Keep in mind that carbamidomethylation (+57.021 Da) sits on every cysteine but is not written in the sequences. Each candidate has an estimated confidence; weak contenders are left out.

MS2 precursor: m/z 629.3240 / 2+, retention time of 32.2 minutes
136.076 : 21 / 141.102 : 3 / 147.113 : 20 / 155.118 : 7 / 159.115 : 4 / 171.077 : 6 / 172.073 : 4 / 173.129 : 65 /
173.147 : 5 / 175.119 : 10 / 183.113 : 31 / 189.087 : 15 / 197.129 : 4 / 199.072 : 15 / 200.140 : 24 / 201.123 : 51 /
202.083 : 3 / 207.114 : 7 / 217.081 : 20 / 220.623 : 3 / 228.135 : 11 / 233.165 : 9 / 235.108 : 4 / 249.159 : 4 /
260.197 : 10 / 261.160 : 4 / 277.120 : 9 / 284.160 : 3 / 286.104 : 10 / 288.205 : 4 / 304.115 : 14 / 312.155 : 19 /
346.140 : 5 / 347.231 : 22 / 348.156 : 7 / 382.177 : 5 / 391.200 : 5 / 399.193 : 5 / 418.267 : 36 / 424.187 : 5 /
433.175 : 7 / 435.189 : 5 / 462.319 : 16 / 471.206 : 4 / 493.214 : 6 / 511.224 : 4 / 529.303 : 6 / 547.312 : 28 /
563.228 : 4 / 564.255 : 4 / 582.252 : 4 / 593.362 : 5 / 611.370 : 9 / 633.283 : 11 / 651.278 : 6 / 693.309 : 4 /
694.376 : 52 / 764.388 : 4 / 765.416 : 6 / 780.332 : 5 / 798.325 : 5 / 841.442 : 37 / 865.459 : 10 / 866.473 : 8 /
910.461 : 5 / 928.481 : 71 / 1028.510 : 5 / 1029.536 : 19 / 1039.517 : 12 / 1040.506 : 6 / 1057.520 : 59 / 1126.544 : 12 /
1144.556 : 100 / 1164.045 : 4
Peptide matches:
#1 ISESFFEASLK 99%
Modified residues: none
Precursor mass error: +3.6 ppm
Explained intensity: 73%
Backbone bonds with an ion: 10 of 10
Precursor neutral mass: 1256.633 Da
Peak annotations:
y1	147.113
y2	260.197
y3	347.231
y4	418.267
y5	547.312
y6	694.376
y7	841.442
y8	928.481
y9	1057.520
y10	1144.556
b2	201.123
y5-H2O	529.303
y8-H2O	910.461
y9-H2O	1039.517
y9-NH3	1040.506
y10-H2O	1126.544
b2-H2O	183.113
b3-H2O	312.155
b4-H2O	399.193
a2	173.129
internal-SE-CO	189.087
internal-SE-H2O	199.072
internal-SF-CO	207.114
internal-SE	217.081
internal-SF	235.108
internal-FE	277.120
internal-SES-H2O	286.104
internal-SES	304.115
internal-FEA	348.156
internal-SFF	382.177
internal-FFE	424.187
internal-FEAS	435.189

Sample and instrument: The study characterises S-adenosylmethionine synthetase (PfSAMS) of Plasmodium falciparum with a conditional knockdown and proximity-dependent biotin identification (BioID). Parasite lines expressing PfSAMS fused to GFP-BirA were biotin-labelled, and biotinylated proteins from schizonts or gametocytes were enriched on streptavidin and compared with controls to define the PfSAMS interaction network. Conditions of this sample: organism: Plasmodium falciparum; strain: NF54; extract: streptavidin pull-down of biotinylated proteins; method: nanoLC-MS/MS Orbitrap Exploris 480 DDA positive mode. The proteins had been digested by trypsin. Dissociation method: HCD.